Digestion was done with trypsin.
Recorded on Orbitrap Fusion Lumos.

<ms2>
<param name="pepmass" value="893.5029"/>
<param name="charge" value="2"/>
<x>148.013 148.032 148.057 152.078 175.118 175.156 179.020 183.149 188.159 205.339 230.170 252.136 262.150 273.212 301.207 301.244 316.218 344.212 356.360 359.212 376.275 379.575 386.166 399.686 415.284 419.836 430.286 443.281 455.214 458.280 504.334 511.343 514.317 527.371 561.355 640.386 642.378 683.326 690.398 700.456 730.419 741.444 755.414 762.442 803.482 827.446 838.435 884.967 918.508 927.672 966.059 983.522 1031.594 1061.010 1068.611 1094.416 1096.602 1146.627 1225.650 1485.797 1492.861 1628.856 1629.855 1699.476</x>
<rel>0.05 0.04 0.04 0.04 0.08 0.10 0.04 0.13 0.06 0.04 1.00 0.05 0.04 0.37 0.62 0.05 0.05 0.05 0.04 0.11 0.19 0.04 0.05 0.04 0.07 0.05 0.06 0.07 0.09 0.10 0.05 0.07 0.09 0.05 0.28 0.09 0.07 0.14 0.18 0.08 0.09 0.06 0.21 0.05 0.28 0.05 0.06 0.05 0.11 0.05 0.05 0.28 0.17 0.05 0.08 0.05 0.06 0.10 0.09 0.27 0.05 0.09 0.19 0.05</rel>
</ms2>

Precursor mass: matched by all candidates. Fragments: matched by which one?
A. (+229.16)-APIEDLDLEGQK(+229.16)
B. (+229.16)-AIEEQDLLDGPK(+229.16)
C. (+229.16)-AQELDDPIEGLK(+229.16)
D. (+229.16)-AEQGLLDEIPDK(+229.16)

A, namely (+229.16)-APIEDLDLEGQK(+229.16). Count the b and y ions that match: 16 for A, 3 for B, 4 for C and 3 for D.

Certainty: 0.99
Peaks accounted for:
230.17 → whole tag
273.21 → a1
301.21 → b1
376.28 → y1
455.21 → int(PIED)
504.33 → y2
511.34 → b3
561.36 → y3
640.39 → b4
683.33 → int(PIEDLD)
690.40 → y4
755.41 → b5
803.48 → y5
918.51 → y6
983.52 → b7
1031.59 → y7
1068.61 → a8
1096.60 → b8
1146.63 → y8
1225.65 → b9
1485.80 → y11